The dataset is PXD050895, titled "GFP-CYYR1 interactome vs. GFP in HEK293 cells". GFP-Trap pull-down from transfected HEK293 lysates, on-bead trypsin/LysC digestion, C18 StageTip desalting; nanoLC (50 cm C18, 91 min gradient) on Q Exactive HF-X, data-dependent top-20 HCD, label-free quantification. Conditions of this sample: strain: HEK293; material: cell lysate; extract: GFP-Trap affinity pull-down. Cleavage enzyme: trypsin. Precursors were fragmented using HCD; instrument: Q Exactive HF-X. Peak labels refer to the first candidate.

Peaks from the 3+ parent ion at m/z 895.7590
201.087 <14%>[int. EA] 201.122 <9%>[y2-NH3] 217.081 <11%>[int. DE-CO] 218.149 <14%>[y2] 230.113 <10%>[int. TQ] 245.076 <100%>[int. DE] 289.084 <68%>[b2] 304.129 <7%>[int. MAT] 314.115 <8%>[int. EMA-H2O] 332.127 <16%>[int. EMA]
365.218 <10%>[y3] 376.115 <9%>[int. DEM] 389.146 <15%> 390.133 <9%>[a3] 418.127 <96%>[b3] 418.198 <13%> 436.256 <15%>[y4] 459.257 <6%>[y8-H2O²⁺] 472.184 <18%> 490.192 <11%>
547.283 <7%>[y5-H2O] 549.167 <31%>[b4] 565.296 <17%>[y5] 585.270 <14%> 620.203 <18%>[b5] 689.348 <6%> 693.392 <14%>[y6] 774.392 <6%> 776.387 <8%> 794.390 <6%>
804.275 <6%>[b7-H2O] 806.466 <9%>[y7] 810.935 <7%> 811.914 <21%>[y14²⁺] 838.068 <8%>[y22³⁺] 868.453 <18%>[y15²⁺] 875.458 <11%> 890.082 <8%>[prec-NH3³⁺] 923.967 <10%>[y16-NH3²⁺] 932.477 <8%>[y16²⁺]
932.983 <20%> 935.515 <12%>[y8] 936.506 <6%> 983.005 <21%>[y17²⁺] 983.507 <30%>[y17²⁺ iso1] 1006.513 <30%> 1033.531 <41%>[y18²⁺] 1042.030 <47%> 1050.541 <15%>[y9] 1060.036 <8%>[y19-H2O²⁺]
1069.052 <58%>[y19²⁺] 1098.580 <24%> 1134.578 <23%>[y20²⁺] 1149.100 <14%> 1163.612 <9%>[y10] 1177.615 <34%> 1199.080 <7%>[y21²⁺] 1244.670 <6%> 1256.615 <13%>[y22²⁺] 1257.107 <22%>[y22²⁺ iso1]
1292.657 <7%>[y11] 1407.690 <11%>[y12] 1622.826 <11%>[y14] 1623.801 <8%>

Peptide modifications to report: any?
Yes, specifically acetylation on the N-terminus.

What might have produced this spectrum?
(+42.01)-MDEMATTQISKDELDELKEAFAK (prob. 99%)